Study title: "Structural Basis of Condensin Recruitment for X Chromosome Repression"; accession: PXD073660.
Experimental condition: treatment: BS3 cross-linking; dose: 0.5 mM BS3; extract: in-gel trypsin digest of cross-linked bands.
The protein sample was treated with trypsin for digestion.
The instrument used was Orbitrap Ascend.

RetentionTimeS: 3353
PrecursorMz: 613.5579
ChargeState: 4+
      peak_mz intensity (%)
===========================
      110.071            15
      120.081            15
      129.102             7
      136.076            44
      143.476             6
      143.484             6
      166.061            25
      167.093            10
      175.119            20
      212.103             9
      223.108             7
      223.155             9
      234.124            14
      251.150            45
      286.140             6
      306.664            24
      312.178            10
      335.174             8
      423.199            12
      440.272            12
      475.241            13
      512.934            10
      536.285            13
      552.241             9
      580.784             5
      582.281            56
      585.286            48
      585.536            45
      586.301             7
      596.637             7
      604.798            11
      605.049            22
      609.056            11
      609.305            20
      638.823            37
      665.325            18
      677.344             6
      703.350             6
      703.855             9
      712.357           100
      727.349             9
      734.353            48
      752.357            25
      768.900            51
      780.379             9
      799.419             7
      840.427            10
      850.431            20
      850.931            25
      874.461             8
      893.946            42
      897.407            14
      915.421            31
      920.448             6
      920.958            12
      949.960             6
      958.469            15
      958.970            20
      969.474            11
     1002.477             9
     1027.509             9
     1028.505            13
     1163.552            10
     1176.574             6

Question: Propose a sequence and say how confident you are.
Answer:
  IHGDLESYIFLH(cam)ELDGDKHR (confidence 0.85)

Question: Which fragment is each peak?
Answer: imm H 110.071, imm F 120.081, imm Y 136.076, y1 175.119, b4++ 212.103, a2 223.155, b2 251.150, int GDL 286.140, y5++ 306.664, y2 312.178, b4 423.199, y3 440.272, y11+++ 475.241, y12+++ 512.934, b5 536.285, int H(cam)ELD 552.241, y9++ 582.281, y19++++ 585.286, y19++++ iso1 585.536, precursor-H2O++++ 609.056, precursor-NH3++++ 609.305, y10++ 638.823, b6 665.325, y11-H2O++ 703.350, y11-H2O++ iso1 703.855, y11++ 712.357, y6 727.349, y18+++ 734.353, b7 752.357, y12++ 768.900, y7 840.427, y13++ 850.431, y13++ iso1 850.931, y14++ 893.946, b8-H2O 897.407, b8 915.421, b15++ 920.448, b15++ iso1 920.958, y15-NH3++ 949.960, y15++ 958.469, y15++ iso1 958.970, y8 969.474, b9 1028.505, y9 1163.552